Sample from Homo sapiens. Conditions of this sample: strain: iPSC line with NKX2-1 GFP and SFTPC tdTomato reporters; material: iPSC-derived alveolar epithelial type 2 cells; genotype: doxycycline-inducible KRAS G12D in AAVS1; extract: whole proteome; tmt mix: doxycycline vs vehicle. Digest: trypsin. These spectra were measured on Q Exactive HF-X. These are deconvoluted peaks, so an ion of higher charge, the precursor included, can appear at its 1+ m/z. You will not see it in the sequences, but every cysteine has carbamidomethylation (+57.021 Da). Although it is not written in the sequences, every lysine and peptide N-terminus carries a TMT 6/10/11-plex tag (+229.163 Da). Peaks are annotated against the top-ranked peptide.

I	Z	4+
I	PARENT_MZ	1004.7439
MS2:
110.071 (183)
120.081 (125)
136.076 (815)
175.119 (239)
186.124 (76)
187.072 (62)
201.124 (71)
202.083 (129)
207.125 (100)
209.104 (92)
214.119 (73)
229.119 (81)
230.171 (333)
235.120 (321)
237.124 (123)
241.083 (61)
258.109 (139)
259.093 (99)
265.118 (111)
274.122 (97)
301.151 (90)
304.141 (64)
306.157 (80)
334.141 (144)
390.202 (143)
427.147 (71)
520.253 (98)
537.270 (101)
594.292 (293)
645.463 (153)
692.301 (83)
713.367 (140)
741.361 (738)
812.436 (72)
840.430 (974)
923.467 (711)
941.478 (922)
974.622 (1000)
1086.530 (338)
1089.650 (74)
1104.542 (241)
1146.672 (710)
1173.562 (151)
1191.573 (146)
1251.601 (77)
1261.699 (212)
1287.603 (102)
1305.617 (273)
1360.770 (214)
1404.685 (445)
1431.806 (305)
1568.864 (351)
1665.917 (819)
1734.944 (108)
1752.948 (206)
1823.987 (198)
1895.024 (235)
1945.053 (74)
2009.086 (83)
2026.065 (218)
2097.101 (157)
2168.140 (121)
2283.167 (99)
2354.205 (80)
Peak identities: 175.119 -> y1 +R | 645.463 -> y3 +LK | 974.622 -> y6 +TVE | 1089.650 -> y7 +N(+0.98) | 1146.672 -> y8 +G | 1261.699 -> y9 +D | 1360.770 -> y10 +V | 1431.806 -> y11 +A | 1568.864 -> y12 +H | 1665.917 -> y13 +P | 1752.948 -> y14 +S | 1823.987 -> y15 +A | 1895.024 -> y16 +A | 2026.065 -> y17 +M | 2097.101 -> y18 +A | 2168.140 -> y19 +A | 2283.167 -> y20 +D | 2354.205 -> y21 +A | 390.202 -> b1 +C | 537.270 -> b2 +F | 594.292 -> b3 +G | 741.361 -> b4 +F | 840.430 -> b5 +V | 941.478 -> b6 +T | 1104.542 -> b7 +Y | 1191.573 -> b8 +S | 1305.617 -> b9 +N | 1404.685 -> b10 +V | 1734.944 -> y14-H2O | 923.467 -> b6-H2O | 1086.530 -> b7-H2O | 1173.562 -> b8-H2O | 1287.603 -> b9-H2O | 713.367 -> a4 | 812.436 -> a5 | 186.124 -> internal-NV-CO | 187.072 -> internal-AD | 201.124 -> internal-VT | 202.083 -> internal-SN | 207.125 -> internal-PH-CO | 209.104 -> internal-HA | 214.119 -> internal-NV | 229.119 -> internal-VE | 235.120 -> internal-PH | 237.124 -> internal-TY-CO | 241.083 -> internal-EE-H2O | 258.109 -> internal-ADA | 259.093 -> internal-EE | 265.118 -> internal-TY | 274.122 -> internal-AAM | 301.151 -> internal-SNV | 306.157 -> internal-PHA | 520.253 -> internal-PHAVD | 110.071 -> H immonium | 120.081 -> F immonium | 136.076 -> Y immonium | 230.171 -> tag ion
Best candidate: CFGFVTYSNVEEADAAMAASPHAVDGN(+0.98)TVELKR
Confidence: 99%
Elemental formula: C169[13C]8H273N43[15N]2O57S2
Calculated mass: 4014.9497 Da
Precursor mass error: -0.8 ppm
Protein's organism: Homo sapiens